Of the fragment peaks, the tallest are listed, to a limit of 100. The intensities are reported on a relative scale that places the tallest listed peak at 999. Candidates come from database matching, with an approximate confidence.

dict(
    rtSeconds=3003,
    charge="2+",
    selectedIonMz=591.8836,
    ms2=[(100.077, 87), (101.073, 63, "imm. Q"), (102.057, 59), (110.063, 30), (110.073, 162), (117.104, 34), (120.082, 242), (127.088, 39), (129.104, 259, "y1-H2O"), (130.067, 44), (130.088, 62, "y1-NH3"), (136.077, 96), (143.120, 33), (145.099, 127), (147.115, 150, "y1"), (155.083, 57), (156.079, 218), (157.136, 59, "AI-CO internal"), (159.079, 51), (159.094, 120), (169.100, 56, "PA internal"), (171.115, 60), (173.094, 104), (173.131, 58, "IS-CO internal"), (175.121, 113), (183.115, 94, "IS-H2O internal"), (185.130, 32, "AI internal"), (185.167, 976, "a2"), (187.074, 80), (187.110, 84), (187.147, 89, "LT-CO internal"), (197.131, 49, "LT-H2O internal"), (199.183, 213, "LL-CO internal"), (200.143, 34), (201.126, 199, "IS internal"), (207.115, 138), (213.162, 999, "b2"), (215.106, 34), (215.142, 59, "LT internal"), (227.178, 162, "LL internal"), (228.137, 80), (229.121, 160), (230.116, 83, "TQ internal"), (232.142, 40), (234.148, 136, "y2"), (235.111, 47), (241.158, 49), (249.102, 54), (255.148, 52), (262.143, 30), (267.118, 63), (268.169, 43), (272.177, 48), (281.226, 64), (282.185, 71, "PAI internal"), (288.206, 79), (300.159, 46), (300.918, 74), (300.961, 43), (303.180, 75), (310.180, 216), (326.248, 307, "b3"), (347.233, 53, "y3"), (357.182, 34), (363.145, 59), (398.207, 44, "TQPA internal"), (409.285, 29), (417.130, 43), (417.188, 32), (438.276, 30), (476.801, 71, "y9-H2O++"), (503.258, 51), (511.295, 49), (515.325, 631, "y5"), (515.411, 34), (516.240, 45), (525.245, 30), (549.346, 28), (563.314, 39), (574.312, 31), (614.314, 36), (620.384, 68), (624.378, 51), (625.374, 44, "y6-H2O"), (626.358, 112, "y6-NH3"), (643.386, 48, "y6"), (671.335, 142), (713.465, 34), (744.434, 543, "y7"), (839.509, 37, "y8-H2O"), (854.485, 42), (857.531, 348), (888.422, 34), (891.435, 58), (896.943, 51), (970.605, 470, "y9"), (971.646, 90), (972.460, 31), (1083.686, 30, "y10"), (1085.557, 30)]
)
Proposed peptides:
1. VLLLTQPAISK 99%
PTMs: none
Precursor error: +12.1 ppm
Bonds covered: 9 of 10
From protein: LysR family transcriptional regulator (KII88_04295, A0AB35FZL3)
Location: 30-40
Protein's organism: Leuconostoc gelidum
Observed mass: 1181.753 Da
Order not shown by the fragments: P7-A8

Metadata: The sample: material: bacterial cells; medium: meat simulation medium; time: exponential growth phase. The digest was prepared with trypsin. Recorded with HCD fragmentation (instrument: Q Exactive HF-X).